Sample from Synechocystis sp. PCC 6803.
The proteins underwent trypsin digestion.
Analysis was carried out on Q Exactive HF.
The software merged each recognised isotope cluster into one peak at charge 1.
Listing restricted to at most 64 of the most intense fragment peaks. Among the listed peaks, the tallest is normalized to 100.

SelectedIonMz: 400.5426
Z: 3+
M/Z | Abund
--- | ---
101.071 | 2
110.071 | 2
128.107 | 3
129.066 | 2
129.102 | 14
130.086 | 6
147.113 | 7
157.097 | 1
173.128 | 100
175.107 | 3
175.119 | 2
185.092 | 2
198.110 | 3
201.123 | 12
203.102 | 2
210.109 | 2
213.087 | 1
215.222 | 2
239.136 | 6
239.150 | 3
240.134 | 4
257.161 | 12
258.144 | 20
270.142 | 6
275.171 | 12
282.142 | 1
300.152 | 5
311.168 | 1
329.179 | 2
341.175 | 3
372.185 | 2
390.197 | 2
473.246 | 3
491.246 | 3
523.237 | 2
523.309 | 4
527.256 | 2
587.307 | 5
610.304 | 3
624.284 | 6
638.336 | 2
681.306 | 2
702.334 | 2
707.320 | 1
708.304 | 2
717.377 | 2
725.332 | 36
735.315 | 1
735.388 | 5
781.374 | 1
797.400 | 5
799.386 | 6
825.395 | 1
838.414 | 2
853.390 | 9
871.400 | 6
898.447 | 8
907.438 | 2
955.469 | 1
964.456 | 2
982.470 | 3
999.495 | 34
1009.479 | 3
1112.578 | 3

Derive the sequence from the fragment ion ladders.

For precursor m/z 400.5426 and charge 3+: neutral mass 1198.606 Da.

y ions in order from the C-terminus, measured from water plus a proton (19.018):
y1 147.113: +128.095 = K
y2 275.171: +128.058 = Q
y3 390.197: +115.026 = D
y4 527.256: +137.059 = H
y6 797.400: +270.144 = perhaps N + R (order unknown)
y7 898.447: +101.047 = T
y8 999.495: +101.048 = T
y9 1112.578: +113.083 = L/I
Mass difference, last y ion to MH+: 87.04 = S

Combined: SLTT<270.144>HDQK. These steps give only the mass of each gap. Any L could be I.

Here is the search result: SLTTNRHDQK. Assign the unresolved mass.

270.144 = NR (calculated 270.144)
Peptide mass: 1198.605 Da (calculated).

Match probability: 99%
Peak annotations: 101.071 [imm(Q)], 110.071 [imm(H)], 129.102 [y1-H2O+], 130.086 [y1-NH3+], 147.113 [y1+], 173.128 [a2+], 175.107 [int. TT-CO], 185.092 [int. TT-H2O], 201.123 [b2+], 203.102 [int. TT], 257.161 [y2-H2O+], 258.144 [y2-NH3+], 275.171 [y2+], 300.152 [y7+++], 372.185 [y3-H2O+], 390.197 [y3+], 473.246 [int. TTNR], 491.246 [y8-H2O++], 523.237 [int. NRHD], 527.256 [y4+], 797.400 [y6+], 898.447 [y7+], 907.438 [b8-H2O+], 982.470 [y8-NH3+], 999.495 [y8+], 1112.578 [y9+]